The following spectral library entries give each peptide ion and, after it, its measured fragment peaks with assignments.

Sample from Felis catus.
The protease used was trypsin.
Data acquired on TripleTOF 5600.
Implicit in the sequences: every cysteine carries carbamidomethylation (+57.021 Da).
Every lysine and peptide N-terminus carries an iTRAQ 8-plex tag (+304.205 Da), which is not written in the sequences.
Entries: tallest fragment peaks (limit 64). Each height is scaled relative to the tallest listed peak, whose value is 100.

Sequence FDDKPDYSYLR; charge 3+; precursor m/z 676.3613
110.07 / 42, 129.10 / 12, 136.08 / 43 <Imm-Y>, 139.09 / 24, 141.09 / 17, 143.11 / 24,
145.10 / 23, 145.11 / 15, 147.11 / 18, 149.12 / 11, 158.08 / 13, 159.10 / 16,
161.11 / 15, 162.09 / 11, 163.11 / 23, 175.12 / 42 <y1>, 201.18 / 100, 203.18 / 39,
205.19 / 43, 213.09 / 16, 219.20 / 42, 221.20 / 24, 223.20 / 28, 288.20 / 29 <y2>,
304.23 / 11, 305.21 / 32 <intact tag>, 323.22 / 20, 376.15 / 24, 433.26 / 16, 434.25 / 21,
451.31 / 16, 451.33 / 21, 508.34 / 27, 548.29 / 17, 548.34 / 11, 548.36 / 12,
548.38 / 10, 549.30 / 12 <b2-H2O>, 549.37 / 12, 567.30 / 23 <b2>, 595.38 / 16, 682.32 / 30 <b3>,
682.35 / 15, 682.40 / 11, 701.35 / 38 <y5>, 701.38 / 40, 796.42 / 14, 816.38 / 11 <y6>,
861.92 / 12 <b9-NH3++>, 868.45 / 10, 894.44 / 10, 912.42 / 18, 913.44 / 27 <y7>, 914.47 / 18,
994.44 / 11, 1041.56 / 11, 1291.63 / 19, 1418.64 / 12, 1590.79 / 28, 1590.87 / 11,
1717.81 / 12, 1719.83 / 23, 1721.92 / 11, 2026.07 / 29
Match confidence: 99%

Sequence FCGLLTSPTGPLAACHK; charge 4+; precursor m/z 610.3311
110.07 / 14 <Imm-H>, 139.09 / 17, 141.10 / 15, 143.10 / 11, 143.11 / 12, 145.10 / 15,
147.11 / 16, 149.12 / 15, 157.10 / 11, 159.10 / 12, 183.15 / 10, 199.11 / 10,
201.19 / 37, 203.19 / 39, 205.19 / 29, 215.14 / 14, 219.20 / 26, 221.20 / 20,
223.20 / 20, 229.12 / 20, 238.12 / 9 <internal PTG-H2O>, 256.13 / 9 <internal PTG>, 268.16 / 10 <internal GPL>, 305.21 / 45 <intact tag>,
323.22 / 10, 424.28 / 11, 434.24 / 9, 451.29 / 12, 451.31 / 69 <y1>, 452.28 / 33 <b1>,
470.82 / 21, 477.24 / 26, 477.26 / 23, 528.33 / 13, 578.30 / 14, 578.32 / 12,
578.32 / 22, 588.37 / 17 <y2>, 606.30 / 100, 636.43 / 11, 669.31 / 38, 669.33 / 73 <b3>,
677.36 / 10, 704.37 / 9, 705.33 / 13, 705.36 / 71, 705.38 / 58, 748.41 / 14 <y3>,
754.39 / 11, 754.41 / 21, 754.43 / 14, 782.38 / 28, 782.41 / 51 <b4>, 782.43 / 23,
818.43 / 72, 818.47 / 47, 819.40 / 9, 890.49 / 13 <y5>, 917.52 / 16, 1046.54 / 22,
1046.58 / 14, 1157.64 / 12 <y8>, 1283.78 / 14, 1355.72 / 20 <y10>
Match confidence: 99%

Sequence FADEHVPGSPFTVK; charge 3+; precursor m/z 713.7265
110.07 / 100 <Imm-H>, 129.10 / 24, 136.08 / 39, 143.11 / 38, 145.11 / 36, 147.11 / 19,
149.12 / 12, 155.08 / 24, 157.10 / 12, 157.14 / 18, 159.09 / 12, 171.11 / 13,
175.12 / 23, 183.11 / 13, 185.13 / 13, 201.19 / 56, 203.18 / 30, 205.19 / 20,
213.09 / 12, 214.12 / 14, 217.14 / 17, 219.19 / 30, 221.10 / 12, 221.20 / 14,
223.20 / 16, 242.11 / 22 <internal PGS>, 249.10 / 12, 267.11 / 15, 285.16 / 31, 305.21 / 23 <intact tag>,
323.23 / 12, 328.16 / 12, 399.23 / 12, 420.24 / 20, 451.30 / 17, 451.32 / 60 <y1>,
452.27 / 12, 452.29 / 25, 452.73 / 13 <b5++>, 453.22 / 14, 523.31 / 18 <b2>, 550.36 / 13,
550.39 / 21 <y2>, 571.27 / 13, 625.34 / 16, 638.32 / 12, 638.35 / 82 <b3>, 651.42 / 17,
651.44 / 19 <y3>, 690.33 / 14, 722.39 / 17, 734.36 / 18, 739.40 / 23 <a4>, 767.36 / 23,
767.38 / 82 <b4>, 767.40 / 50, 767.43 / 20, 876.44 / 35, 895.57 / 18 <y5>, 904.43 / 47 <b5>,
904.47 / 16, 1136.68 / 20 <y8>, 1137.65 / 20, 1233.63 / 22
Match confidence: 99%

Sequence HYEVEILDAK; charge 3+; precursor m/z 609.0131
110.07 / 20 <Imm-H>, 136.08 / 46 <Imm-Y>, 139.09 / 8, 141.09 / 9, 143.10 / 5, 143.11 / 7,
145.10 / 14, 145.11 / 5, 147.11 / 8, 149.12 / 6, 153.11 / 4, 157.10 / 5,
159.08 / 3, 175.12 / 5, 183.11 / 5, 188.11 / 4, 197.13 / 3, 199.18 / 4,
201.12 / 7 <internal EV-CO>, 201.18 / 28, 203.18 / 12, 205.19 / 13, 215.14 / 4, 219.19 / 21,
221.19 / 11, 223.20 / 10, 229.12 / 14 <internal EV>, 265.12 / 6 <internal YE-CO>, 293.11 / 9 <internal YE>, 305.21 / 12,
323.23 / 3, 353.70 / 9, 414.27 / 17 <a1>, 414.30 / 4, 418.29 / 7, 442.27 / 100 <b1>,
443.27 / 8, 451.32 / 35 <y1>, 522.35 / 29 <y2>, 577.33 / 5, 577.34 / 4 <a2>, 605.33 / 13,
605.34 / 13 <b2>, 605.36 / 7, 637.36 / 13, 637.38 / 27 <y3>, 734.38 / 85 <b3>, 750.44 / 6,
750.46 / 7 <y4>, 750.49 / 6, 805.45 / 9 <a4>, 833.41 / 5, 833.43 / 6, 833.44 / 18,
833.45 / 9 <b4>, 863.56 / 7 <y5>, 934.49 / 5 <a5>, 962.43 / 4, 962.45 / 17, 962.48 / 19,
962.49 / 41 <b5>, 962.51 / 14, 962.54 / 5, 1076.56 / 3
Match confidence: 99%

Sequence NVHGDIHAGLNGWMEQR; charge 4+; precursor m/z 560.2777
110.07 / 100 <Imm-H>, 129.10 / 6, 130.07 / 7, 136.08 / 13, 141.09 / 4, 143.10 / 5,
143.12 / 5, 145.11 / 6, 147.11 / 6, 149.12 / 4, 157.10 / 5, 158.09 / 7 <y1-NH3>,
159.09 / 23 <Imm-W>, 162.09 / 7, 175.12 / 26 <y1>, 201.18 / 18, 203.19 / 10, 205.19 / 8,
219.19 / 11, 221.20 / 5, 244.11 / 7 <internal GW>, 251.15 / 6 <internal IH>, 269.13 / 9, 286.15 / 6 <y2-NH3>,
290.14 / 5, 303.18 / 18 <y2>, 305.21 / 8, 305.21 / 7 <intact tag>, 310.11 / 12 <internal HGD>, 323.23 / 6,
380.17 / 4, 391.26 / 4 <a1>, 395.21 / 8, 419.25 / 60 <b1>, 420.24 / 15, 423.21 / 8,
432.21 / 8 <y3>, 451.32 / 5, 490.32 / 11 <a2>, 490.35 / 5, 494.24 / 5, 518.32 / 23 <b2>,
551.27 / 5, 563.26 / 15 <y4>, 563.28 / 5, 608.31 / 5, 712.41 / 4 <b4>, 806.33 / 6,
806.36 / 26 <y6>, 806.40 / 6, 808.36 / 4, 827.41 / 9, 827.43 / 54 <b5>, 904.35 / 5,
912.51 / 6 <a6>, 912.56 / 4, 921.40 / 11, 921.42 / 6, 940.48 / 4, 940.51 / 12 <b6>,
940.53 / 5, 1049.58 / 5 <a7>, 1077.58 / 5 <b7>, 1091.47 / 5
Match confidence: 90%

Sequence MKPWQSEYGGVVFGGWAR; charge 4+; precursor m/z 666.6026
110.07 / 5, 129.10 / 6, 136.08 / 26 <Imm-Y>, 139.09 / 5, 141.09 / 7, 143.10 / 10,
145.10 / 11, 145.11 / 7, 147.11 / 5, 149.12 / 6, 159.09 / 23 <Imm-W>, 175.12 / 21 <y1>,
201.18 / 20, 203.18 / 12, 205.19 / 8, 219.15 / 9, 219.20 / 13, 221.09 / 6,
221.20 / 6, 223.20 / 7, 229.13 / 10 <y2-NH3>, 244.11 / 5 <internal GW>, 246.16 / 6 <y2>, 256.15 / 5,
262.12 / 5, 278.11 / 6 <internal YGG>, 284.14 / 10, 301.13 / 10 <internal GGW>, 305.21 / 13, 315.18 / 6,
323.22 / 6, 404.29 / 5, 412.20 / 9 <internal PWQ>, 436.24 / 9, 436.25 / 19 <b1>, 451.30 / 5,
451.32 / 10, 489.25 / 9 <y4>, 489.27 / 11, 529.25 / 5 <y5-NH3>, 546.28 / 100 <y5>, 564.35 / 6,
693.31 / 8, 693.34 / 68 <y6>, 693.36 / 24, 792.38 / 8, 792.41 / 32 <y7>, 792.44 / 7,
858.46 / 5 <b9++>, 868.51 / 5, 868.53 / 18, 868.56 / 24 <b2>, 886.96 / 11 <b10++>, 922.47 / 6,
1005.50 / 6, 1005.52 / 7 <y10>, 1005.54 / 7, 1005.57 / 5, 1151.71 / 5 <b4>, 1279.75 / 11 <b5>,
1347.78 / 6, 1495.81 / 11 <b7>, 1495.85 / 8, 1772.97 / 11
Match confidence: 99%